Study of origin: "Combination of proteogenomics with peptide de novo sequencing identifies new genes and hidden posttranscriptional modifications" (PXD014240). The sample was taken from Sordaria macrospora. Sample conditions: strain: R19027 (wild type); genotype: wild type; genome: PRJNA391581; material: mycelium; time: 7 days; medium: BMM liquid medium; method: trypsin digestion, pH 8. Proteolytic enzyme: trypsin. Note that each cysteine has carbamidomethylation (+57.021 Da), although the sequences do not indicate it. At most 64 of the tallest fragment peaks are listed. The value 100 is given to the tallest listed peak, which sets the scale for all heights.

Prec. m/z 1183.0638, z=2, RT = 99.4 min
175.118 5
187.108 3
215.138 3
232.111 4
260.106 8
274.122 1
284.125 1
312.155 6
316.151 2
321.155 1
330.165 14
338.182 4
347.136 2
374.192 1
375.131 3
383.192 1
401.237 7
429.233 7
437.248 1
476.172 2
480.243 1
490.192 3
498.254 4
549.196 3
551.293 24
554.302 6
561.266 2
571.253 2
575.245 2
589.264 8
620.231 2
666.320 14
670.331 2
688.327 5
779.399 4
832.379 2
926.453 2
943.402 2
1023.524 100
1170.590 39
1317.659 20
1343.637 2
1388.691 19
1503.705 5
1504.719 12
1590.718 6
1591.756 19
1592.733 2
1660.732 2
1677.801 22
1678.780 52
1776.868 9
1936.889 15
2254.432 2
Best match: LTDVCVSSDAFFPFIDNVYR 99%
Monoisotopic mass: 2364.1096 Da
Bonds covered: 15 of 19
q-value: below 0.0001
Protein: MGS-like domain-containing protein (SMACR_05730, A0A8S8ZBR0)
Residues: 533-552
Protein's organism: Sordaria macrospora
Order not fixed by the main ion series: L1-T2, S7-D9, P13-F14
Interpreted peaks:
mz,ion
1023.52,y8
1170.59,y9
551.29,y4
1677.80,y14
1317.66,y10
1388.69,y11
1936.89,y16
666.32,y5
330.17,b3
1776.87,y15
589.26,b5
260.11,VC internal
429.23,b4
401.24,a4
312.16,b3-H2O
688.33,b6
175.12,y1
232.11,VC-CO internal
338.18,y2
779.40,y6
215.14,b2
187.11,VS internal
375.13,DVC internal
316.15,TDV internal
347.14,CVS internal
571.25,b5-H2O
561.27,a5
437.25,y3
321.16,y2-NH3